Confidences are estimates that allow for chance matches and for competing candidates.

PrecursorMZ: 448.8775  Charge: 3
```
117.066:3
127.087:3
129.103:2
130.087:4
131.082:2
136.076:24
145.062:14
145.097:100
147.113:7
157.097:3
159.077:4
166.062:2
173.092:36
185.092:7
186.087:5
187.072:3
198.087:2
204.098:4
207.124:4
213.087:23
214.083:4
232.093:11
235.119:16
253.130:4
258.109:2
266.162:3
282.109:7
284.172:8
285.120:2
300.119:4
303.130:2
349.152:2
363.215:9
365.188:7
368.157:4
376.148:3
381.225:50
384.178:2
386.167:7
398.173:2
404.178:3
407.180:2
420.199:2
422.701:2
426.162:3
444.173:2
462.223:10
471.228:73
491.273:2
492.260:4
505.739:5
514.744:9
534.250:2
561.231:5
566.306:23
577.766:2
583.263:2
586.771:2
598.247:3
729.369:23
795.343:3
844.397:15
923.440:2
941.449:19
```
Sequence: TASGSPDYGQPHK
How sure: 0.99
Mods: none
Calculated monoisotopic mass: 1343.6106 Da
Bond coverage: 9 of 12
Neutral mass: 1343.611 Da
Order taken from the database: T1-A2, S3-G4, G9-Q10
Peak labels: 147.113 y1; 284.172 y2; 381.225 y3; 566.306 y5; 729.369 y6; 365.188 y6(2+); 844.397 y7; 422.701 y7(2+); 941.449 y8; 471.228 y8(2+); 514.744 y9(2+); 586.771 y11(2+); 173.092 b2; 404.178 b5; 129.103 y1-18; 130.087 y1-17; 266.162 y2-18; 363.215 y3-18; 491.273 y4-18; 492.260 y4-17; 923.440 y8-18; 462.223 y8-18(2+); 505.739 y9-18(2+); 534.250 y10-18(2+); 577.766 y11-18(2+); 386.167 b5-18; 598.247 b7-18; 145.097 a2; 117.066 internal-SG-28; 131.082 internal-AS-28; 145.062 internal-SG; 157.097 internal-SP-28; 159.077 internal-AS; 185.092 internal-SP; 186.087 internal-GQ; 207.124 internal-PH-28; 213.087 internal-PD; 214.083 internal-SGS-18; 232.093 internal-SGS; 235.119 internal-PH; 282.109 internal-SPD-18; 300.119 internal-SPD; 303.130 internal-ASGS; 349.152 internal-YGQ; 376.148 internal-PDY; 420.199 internal-GQPH; 561.231 internal-PDYGQ; 136.076 immonium Y

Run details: For these spectra the fragmentation method was HCD. Origin: chemical peptide synthesis.